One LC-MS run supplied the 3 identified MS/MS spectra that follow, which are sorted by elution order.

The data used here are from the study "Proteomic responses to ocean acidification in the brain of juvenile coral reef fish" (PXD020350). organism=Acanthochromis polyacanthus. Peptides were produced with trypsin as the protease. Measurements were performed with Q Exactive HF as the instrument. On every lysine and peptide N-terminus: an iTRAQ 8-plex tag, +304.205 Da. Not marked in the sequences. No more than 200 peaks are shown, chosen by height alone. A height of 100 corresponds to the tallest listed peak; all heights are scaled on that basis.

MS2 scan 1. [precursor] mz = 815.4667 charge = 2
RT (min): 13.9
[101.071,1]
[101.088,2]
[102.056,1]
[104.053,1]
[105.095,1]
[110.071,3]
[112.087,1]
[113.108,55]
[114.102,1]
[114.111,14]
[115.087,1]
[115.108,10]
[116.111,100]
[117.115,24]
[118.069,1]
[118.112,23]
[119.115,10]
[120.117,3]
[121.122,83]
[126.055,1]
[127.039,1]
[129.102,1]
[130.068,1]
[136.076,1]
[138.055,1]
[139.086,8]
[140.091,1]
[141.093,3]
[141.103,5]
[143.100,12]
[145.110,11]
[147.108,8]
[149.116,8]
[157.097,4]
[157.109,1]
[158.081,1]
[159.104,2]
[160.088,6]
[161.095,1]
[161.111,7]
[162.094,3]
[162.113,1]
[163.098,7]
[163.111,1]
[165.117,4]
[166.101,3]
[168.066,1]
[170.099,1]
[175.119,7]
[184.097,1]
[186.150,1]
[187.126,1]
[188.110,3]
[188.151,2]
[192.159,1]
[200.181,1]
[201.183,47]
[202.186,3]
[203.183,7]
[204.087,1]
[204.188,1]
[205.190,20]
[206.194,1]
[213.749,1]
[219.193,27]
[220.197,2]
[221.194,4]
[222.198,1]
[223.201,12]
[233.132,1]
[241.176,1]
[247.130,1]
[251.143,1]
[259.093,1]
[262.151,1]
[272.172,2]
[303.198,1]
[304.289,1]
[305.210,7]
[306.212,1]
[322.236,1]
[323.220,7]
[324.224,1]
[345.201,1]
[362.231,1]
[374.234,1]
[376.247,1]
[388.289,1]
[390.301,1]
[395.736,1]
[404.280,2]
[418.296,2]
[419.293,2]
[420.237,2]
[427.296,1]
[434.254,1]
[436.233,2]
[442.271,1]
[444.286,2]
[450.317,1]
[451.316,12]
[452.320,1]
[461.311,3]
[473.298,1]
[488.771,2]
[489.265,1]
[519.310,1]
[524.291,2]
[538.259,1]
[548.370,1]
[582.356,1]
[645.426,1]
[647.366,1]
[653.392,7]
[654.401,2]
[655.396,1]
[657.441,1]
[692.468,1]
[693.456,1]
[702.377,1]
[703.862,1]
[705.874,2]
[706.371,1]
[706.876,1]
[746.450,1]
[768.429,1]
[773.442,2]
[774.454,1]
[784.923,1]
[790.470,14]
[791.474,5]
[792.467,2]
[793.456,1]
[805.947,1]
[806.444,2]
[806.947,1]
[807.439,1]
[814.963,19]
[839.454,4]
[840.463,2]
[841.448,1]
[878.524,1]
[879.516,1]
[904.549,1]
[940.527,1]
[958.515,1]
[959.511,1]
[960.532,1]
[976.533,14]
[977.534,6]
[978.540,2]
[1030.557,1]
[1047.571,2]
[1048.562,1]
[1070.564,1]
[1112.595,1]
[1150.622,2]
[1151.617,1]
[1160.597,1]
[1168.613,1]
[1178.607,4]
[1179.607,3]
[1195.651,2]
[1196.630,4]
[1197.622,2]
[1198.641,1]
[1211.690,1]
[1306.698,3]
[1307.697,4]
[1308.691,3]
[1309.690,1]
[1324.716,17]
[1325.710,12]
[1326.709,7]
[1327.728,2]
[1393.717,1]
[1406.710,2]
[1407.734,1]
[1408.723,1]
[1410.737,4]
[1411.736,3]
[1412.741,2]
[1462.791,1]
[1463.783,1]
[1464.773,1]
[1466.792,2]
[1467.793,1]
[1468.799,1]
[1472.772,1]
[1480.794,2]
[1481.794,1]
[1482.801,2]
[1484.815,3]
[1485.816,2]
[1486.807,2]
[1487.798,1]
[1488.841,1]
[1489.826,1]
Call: RLTDADAMK at M+1
Match confidence: fairly high, 95%
Not ruled out: none in contention
Intensity explained: 53%; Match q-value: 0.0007; Order taken from the database: L2-D4
Matched peaks:
116.11 reporter
121.12 reporter
113.11 reporter
117.12 reporter
118.11 reporter
814.96 parent++
114.11 reporter
790.47 b4
976.53 b6
451.32 y1
115.11 reporter
119.12 reporter
653.39 y3
305.21 whole tag
977.53 b6 iso1
791.47 b4 iso1
1178.61 b8
839.45 y5
461.31 b1
120.12 reporter
1179.61 b8 iso1
806.44 parent-NH3++
1150.62 a8
654.40 y3 iso1
773.44 b4-NH3
524.29 b7++
978.54 b6 iso2
420.24 y5++
488.77 b6++
1047.57 b7
840.46 y5 iso1
806.95 parent-NH3++ iso1
104.05 imm(M)
959.51 b6-NH3
582.36 y2
452.32 y1 iso1
1168.61 y8
1030.56 b7-NH3
112.09 imm(R-NH3)
114.10 reporter
1151.62 a8 iso1
805.95 parent-H2O++
958.52 b6-H2O
1160.60 b8-H2O
395.74 b4++
657.44 b3-H2O
768.43 y4
306.21 whole tag iso1

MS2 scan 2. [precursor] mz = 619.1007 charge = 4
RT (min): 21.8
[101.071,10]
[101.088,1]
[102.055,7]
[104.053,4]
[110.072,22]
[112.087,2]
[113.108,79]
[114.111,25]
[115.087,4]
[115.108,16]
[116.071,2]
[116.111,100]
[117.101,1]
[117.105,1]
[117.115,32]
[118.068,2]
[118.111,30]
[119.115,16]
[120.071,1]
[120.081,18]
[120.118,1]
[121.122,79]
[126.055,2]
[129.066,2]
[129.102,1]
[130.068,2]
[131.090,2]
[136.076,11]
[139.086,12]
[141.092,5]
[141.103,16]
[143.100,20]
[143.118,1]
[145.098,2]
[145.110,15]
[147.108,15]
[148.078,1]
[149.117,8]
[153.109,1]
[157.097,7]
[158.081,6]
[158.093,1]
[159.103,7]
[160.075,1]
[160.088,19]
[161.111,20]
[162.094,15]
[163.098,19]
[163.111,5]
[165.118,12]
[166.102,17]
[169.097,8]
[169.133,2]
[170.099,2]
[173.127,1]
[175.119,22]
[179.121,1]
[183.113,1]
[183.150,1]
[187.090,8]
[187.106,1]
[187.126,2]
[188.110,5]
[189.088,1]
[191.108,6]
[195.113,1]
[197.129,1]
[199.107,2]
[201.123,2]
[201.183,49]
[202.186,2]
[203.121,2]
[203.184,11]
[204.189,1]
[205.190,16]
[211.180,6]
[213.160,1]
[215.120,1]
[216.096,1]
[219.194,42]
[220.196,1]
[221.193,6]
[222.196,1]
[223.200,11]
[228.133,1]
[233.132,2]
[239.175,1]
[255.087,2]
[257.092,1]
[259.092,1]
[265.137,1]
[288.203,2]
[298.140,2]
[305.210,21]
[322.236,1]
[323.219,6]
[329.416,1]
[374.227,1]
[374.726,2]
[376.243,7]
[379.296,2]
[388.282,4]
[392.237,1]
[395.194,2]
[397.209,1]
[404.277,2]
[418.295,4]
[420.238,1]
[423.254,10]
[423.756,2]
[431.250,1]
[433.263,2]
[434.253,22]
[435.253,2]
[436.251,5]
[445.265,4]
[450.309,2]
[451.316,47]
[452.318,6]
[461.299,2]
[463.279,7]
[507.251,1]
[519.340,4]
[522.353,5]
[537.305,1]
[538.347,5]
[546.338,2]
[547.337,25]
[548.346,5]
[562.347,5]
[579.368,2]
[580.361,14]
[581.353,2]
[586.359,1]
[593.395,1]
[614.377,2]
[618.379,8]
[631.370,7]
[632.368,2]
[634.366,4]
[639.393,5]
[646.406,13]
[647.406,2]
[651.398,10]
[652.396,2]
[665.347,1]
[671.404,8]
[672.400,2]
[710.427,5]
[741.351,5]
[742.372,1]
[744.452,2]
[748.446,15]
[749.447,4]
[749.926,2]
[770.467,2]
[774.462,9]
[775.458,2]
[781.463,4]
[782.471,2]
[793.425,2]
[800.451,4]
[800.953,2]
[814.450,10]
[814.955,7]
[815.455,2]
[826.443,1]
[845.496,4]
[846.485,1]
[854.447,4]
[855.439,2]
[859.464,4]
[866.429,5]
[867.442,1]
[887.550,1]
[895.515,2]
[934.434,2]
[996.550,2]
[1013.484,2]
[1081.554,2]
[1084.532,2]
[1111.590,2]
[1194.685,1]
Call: ELVQIAGRPTEEPPAEK at M+1
Match confidence: high, 99%
Not ruled out: none in contention
Intensity explained: 48%; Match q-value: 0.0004; Order taken from the database: A6-R8, P9-E11
Matched peaks:
116.11 reporter
121.12 reporter
113.11 reporter
451.32 y1
117.12 reporter
118.11 reporter
114.11 reporter
547.34 b2
434.25 b1
305.21 whole tag
119.12 reporter
115.11 reporter
748.45 y4
580.36 y2
646.41 b3
423.25 y5++
101.07 imm(Q)
651.40 y3
814.45 b12++
774.46 b4
102.06 imm(E)
814.96 b12++ iso1
452.32 y1 iso1
562.35 y2-H2O
749.45 y4 iso1
845.50 y5
519.34 a2
634.37 y3-NH3
435.25 b1 iso1
815.46 b12++ iso2
374.73 y4++
775.46 b4 iso1
652.40 y3 iso1
423.76 y5++ iso1
749.93 b11++
793.43 y12++
112.09 imm(R-NH3)
298.14 int(PAE)
647.41 b3 iso1
120.12 reporter
887.55 b5
586.36 b8++
117.10 reporter
117.11 reporter

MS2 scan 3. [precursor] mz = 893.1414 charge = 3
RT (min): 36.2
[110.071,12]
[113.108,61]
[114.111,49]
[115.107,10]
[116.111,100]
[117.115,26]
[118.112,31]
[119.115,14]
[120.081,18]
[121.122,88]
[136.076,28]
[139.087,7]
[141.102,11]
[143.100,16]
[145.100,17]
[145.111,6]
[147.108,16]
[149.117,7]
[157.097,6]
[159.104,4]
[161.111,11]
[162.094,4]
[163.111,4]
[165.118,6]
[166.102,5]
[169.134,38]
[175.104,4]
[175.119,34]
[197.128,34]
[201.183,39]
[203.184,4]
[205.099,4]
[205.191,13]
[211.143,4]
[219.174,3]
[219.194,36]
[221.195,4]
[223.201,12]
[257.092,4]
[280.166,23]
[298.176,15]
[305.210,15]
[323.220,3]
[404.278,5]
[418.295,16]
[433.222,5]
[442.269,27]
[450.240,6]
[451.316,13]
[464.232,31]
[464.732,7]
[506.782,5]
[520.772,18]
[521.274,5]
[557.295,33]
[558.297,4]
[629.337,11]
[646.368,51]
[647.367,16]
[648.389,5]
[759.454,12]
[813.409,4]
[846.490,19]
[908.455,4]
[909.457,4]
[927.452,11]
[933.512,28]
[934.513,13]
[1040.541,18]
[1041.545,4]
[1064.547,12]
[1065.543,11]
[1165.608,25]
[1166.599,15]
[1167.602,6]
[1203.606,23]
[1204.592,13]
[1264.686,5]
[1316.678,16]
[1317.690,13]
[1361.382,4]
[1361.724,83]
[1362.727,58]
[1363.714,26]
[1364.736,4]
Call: HN[Deamidated]GAQNLYIPVTMSSIPVFQR
Match confidence: high, 98%
Not ruled out: none in contention
Intensity explained: 75%; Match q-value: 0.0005; Order taken from the database: G3-Q5, P17-V18, F19-Q20
Matched peaks:
116.11 reporter
121.12 reporter
1361.72 y12
113.11 reporter
1362.73 y12 iso1
646.37 y5
114.11 reporter
169.13 int(PV-CO)
175.12 y1
197.13 int(PV)
557.30 b2
118.11 reporter
464.23 b6++
136.08 imm(Y)
933.51 y8
442.27 b1
117.12 reporter
1165.61 y10
280.17 int(PVT-H2O)
1203.61 b8
846.49 y7
1040.54 b7
520.77 b7++
647.37 y5 iso1
1316.68 b9
298.18 int(PVT)
305.21 whole tag
119.12 reporter
1317.69 b9 iso1
934.51 y8 iso1
1064.55 y9
110.07 imm(H)
759.45 y6
1065.54 y9 iso1
629.34 y5-NH3
927.45 b6
115.11 reporter
464.73 b6++ iso1
450.24 y3
521.27 b7++ iso1
433.22 y3-NH3
1264.69 y11
813.41 b5
1041.55 b7 iso1
211.14 int(IP)
558.30 b2 iso1